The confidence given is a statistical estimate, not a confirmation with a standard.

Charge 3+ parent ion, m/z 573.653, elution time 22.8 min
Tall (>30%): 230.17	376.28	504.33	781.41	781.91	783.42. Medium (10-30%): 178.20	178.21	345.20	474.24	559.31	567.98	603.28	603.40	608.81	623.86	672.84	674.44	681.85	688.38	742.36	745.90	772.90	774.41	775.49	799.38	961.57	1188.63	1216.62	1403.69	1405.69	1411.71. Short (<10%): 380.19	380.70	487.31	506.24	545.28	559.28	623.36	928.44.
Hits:
* (tmt)-DEERGQTAVQK(tmt) (confidence 99%)
Modifications: a TMT 6/10/11-plex tag on the N-terminus and a TMT 6/10/11-plex tag on K11
Formula: C66[13C]8H125N19[15N]2O25
Intensity explained: 29%
Bonds covered: 9 of 10
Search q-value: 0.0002
Source protein: Carbonyl reductase [NADPH] 1 (Cbr1, P48758)
Observed mass: 1717.937 Da
Order taken from the database: G5-Q6
Fragment matches: y1 376.28 | y2 504.33 | y3 603.40 | y4 674.44 | y5 775.49 | y9^2 623.36 | b1 345.20 | b2 474.24 | b3 603.28 | b4^2 380.19 | y2-NH3 487.31 | b4-NH3 742.36 | b5-NH3 799.38 | cleaved tag 230.17

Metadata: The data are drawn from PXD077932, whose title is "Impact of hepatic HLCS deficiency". The sample was prepared from Mus musculus. The sample: run type: fraction series; material: liver; genotype: Hlcs floxed; time: 24 h fasted; tmt mix: eGFP-injected control and iCre-injected Hlcs liver knockout; fraction: 11. Digestion was done with trypsin. Instrument = Orbitrap Fusion Lumos; fragmentation = HCD.